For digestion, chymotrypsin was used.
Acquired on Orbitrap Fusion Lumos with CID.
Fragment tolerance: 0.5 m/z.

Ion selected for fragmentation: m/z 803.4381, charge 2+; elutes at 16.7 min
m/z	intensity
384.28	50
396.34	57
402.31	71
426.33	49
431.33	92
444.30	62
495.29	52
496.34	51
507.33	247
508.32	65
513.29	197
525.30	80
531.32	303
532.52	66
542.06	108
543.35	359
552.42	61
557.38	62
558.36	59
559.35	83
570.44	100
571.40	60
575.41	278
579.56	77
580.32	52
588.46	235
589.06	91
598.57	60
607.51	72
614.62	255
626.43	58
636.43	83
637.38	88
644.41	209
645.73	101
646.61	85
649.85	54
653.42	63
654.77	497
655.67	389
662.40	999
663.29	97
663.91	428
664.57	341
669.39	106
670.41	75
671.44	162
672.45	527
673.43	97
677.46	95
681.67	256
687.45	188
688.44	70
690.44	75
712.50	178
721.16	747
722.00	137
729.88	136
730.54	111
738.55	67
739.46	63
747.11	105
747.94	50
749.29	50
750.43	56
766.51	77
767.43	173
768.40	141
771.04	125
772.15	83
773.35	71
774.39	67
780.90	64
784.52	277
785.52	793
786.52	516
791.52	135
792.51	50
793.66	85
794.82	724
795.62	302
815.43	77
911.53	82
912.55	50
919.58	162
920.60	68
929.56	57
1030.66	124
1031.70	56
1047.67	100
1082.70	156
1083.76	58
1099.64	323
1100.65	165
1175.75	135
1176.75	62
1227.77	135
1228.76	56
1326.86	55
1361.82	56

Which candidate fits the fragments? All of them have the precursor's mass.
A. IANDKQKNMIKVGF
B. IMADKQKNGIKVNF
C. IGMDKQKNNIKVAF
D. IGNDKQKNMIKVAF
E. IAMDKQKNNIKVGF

Result: B, IMADKQKNGIKVNF. Matched b and y ions per candidate: 7 for A, 23 for B, 5 for C, 4 for D and 15 for E.

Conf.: near certain, 99%
Peaks accounted for: 507.33 (y4), 677.46 (y6), 791.52 (y7), 396.34 (y7++), 919.58 (y8), 1047.67 (y9), 1175.75 (y10), 588.46 (y10++), 1361.82 (y12), 681.67 (y12++), 747.11 (y13++), 431.33 (b4), 559.35 (b5), 687.45 (b6), 815.43 (b7), 929.56 (b8), 1099.64 (b10), 1227.77 (b11), 614.62 (b11++), 1326.86 (b12), 663.91 (b12++), 721.16 (b13++), 1030.66 (y9-NH3), 669.39 (b6-H2O), 911.53 (b8-H2O), 1082.70 (b10-NH3), 531.32 (a5), 794.82 (prec-H2O++), 508.32 (y4 M+1), 688.44 (b6 M+1), 792.51 (y7 M+1), 920.60 (y8 M+1), 1031.70 (y9-NH3 M+1), 1083.76 (b10-NH3 M+1), 1100.65 (b10 M+1), 1176.75 (y10 M+1), 1228.76 (b11 M+1)